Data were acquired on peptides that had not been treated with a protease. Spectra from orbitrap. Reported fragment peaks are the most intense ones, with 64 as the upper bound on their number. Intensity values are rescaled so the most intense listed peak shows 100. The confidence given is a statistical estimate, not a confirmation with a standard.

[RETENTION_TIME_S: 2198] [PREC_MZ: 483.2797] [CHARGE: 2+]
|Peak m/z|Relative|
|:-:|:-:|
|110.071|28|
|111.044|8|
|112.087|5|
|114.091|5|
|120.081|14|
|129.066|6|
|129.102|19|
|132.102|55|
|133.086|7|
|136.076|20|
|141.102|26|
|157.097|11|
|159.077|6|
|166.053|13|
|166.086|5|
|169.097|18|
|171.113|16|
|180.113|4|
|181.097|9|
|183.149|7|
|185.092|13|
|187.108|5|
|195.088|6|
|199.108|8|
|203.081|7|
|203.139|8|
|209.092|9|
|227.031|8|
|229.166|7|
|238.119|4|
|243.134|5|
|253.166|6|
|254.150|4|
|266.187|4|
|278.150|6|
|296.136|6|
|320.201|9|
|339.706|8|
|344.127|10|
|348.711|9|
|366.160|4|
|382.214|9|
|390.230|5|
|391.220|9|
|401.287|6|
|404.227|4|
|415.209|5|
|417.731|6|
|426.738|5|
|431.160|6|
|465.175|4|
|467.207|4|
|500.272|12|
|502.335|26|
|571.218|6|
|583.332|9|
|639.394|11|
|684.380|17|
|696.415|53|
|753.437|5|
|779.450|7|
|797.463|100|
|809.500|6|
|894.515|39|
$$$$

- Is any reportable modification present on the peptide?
  No, nothing to report.

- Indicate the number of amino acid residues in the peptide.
  Its length is 9 residues.

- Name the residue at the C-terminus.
  L/I, leucine or isoleucine.

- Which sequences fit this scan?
  APTGHTLRL 99%

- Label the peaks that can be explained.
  {"110.071": "immonium H", "112.087": "immonium R-NH3", "114.091": "y1-H2O", "132.102": "y1", "141.102": "a2", "159.077": "internal-TG", "169.097": "b2", "171.113": "internal-PT-CO", "181.097": "internal-PT-H2O", "195.088": "internal-GH", "199.108": "internal-PT", "296.136": "internal-TGH", "320.201": "y5^2", "339.706": "y6-H2O^2", "348.711": "y6^2", "390.230": "y7-H2O^2", "401.287": "y3", "417.731": "b8^2", "502.335": "y4", "639.394": "y5", "696.415": "y6", "779.450": "y7-H2O", "797.463": "y7", "894.515": "y8"}

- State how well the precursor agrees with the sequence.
  The m/z calculates to 483.2800, so the error is -0.6 ppm.

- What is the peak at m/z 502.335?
  m/z 502.335 represents y4, namely the last 4 residues (TLRL), charge 1+.